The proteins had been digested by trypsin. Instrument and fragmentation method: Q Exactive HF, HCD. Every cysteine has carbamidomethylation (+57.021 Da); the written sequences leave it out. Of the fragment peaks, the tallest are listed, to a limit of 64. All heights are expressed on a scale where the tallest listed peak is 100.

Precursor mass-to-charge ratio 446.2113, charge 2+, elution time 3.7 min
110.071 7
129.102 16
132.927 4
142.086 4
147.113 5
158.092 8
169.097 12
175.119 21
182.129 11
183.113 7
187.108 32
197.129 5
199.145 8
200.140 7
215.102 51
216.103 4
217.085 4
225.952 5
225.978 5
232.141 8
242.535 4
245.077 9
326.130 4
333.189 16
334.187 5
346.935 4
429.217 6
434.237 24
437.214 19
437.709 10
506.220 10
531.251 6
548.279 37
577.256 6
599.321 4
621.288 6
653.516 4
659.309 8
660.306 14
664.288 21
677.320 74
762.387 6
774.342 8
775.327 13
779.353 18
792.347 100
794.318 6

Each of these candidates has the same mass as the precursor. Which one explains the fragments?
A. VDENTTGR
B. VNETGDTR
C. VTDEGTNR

VDENTTGR, choice A. A count of matched b and y ions gives 8 for A, 2 for B and 2 for C.

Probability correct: 99%
Peak labels: y1 at 175.12, y2 at 232.14, y3 at 333.19, y4 at 434.24, y5 at 548.28, y6 at 677.32, y7 at 792.35, b2 at 215.10, y1-NH3 at 158.09, y5-NH3 at 531.25, y6-H2O at 659.31, y7-H2O at 774.34, y7-NH3 at 775.33, b3-H2O at 326.13, a2 at 187.11, int(DE) at 245.08, b2 isotope at 216.10